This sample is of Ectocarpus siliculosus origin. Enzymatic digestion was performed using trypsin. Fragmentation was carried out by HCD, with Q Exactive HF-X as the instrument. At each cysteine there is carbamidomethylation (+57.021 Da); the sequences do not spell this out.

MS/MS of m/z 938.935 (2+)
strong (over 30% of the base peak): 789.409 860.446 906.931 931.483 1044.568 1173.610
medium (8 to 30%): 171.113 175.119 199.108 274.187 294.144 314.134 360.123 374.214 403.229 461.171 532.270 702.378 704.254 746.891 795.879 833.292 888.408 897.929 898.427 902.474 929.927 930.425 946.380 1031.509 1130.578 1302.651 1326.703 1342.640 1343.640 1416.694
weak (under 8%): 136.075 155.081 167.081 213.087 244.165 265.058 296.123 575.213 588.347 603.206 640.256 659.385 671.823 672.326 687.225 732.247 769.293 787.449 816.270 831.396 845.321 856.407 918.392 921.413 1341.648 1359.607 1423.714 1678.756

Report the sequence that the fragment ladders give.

Precursor record: m/z 938.935 | charge 2+ | neutral mass 1875.855 Da.

y series, C-terminal residue first, counted from water plus a proton (19.018):
y1 175.119: +156.101 = R
y2 274.187: +99.068 = V
y3 403.229: +129.042 = E
y4 532.270: +129.041 = E
y6 702.378: +170.108 = perhaps A + V, or G + L/I (order unknown)
y7 789.409: +87.031 = S
y8 860.446: +71.037 = A
y9 931.483: +71.037 = A
y10 1044.568: +113.085 = L/I
y11 1173.610: +129.042 = E
y12 1302.651: +129.041 = E
y13 1416.694: +114.043 = N
y15 1678.756: +262.062 = perhaps D + M(+15.99), or M + M (order unknown)
From the last y ion to the intact peptide (MH+): 198.11 = perhaps P + T (order unknown)

b series (read from the N-terminus; start 1.007, a proton):
b2 199.108: +198.101 = perhaps P + T (order unknown)
b3 314.134: +115.026 = D
b4 461.171: +147.037 = M(+15.99)
b5 575.213: +114.042 = N
b6 704.254: +129.041 = E
b7 833.292: +129.038 = E
b8 946.380: +113.088 = L/I

Together the steps give <gap 198.101>DM[Oxidation]NEELAAS<gap 170.108>EEVR, with each open stretch written as its mass. Mass does not tell L from I, so L stands for either.

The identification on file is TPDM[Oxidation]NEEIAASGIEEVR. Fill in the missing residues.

198.101 = TP (calculated 198.100)
170.108 = GI (calculated 170.106)
Its calculated mass is 1875.852 Da, and the precursor gives 1875.855.

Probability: 99%
Peak identities:
| m/z | ion |
|---|---|
| 175.119 | y1 |
| 274.187 | y2 |
| 403.229 | y3 |
| 532.270 | y4 |
| 702.378 | y6 |
| 789.409 | y7 |
| 860.446 | y8 |
| 931.483 | y9 |
| 1044.568 | y10 |
| 1173.610 | y11 |
| 1302.651 | y12 |
| 1416.694 | y13 |
| 1678.756 | y15 |
| 888.408 | y16^2+ |
| 199.108 | b2 |
| 314.134 | b3 |
| 461.171 | b4 |
| 575.213 | b5 |
| 704.254 | b6 |
| 833.292 | b7 |
| 946.380 | b8 |
| 856.407 | y16-64^2+ |
| 296.123 | b3-18 |
| 640.256 | b6-64 |
| 687.225 | b6-17 |
| 769.293 | b7-64 |
| 816.270 | b7-17 |
| 171.113 | a2 |
| 918.392 | a8 |
| 906.931 | precursor-64^2+ |
| 929.927 | precursor-18^2+ |
| 930.425 | precursor-17^2+ |
| 213.087 | int. PD |
| 360.123 | int. PDM[Oxidation] |
| 603.206 | int. PDM[Oxidation]NE |
| 732.247 | int. PDM[Oxidation]NEE |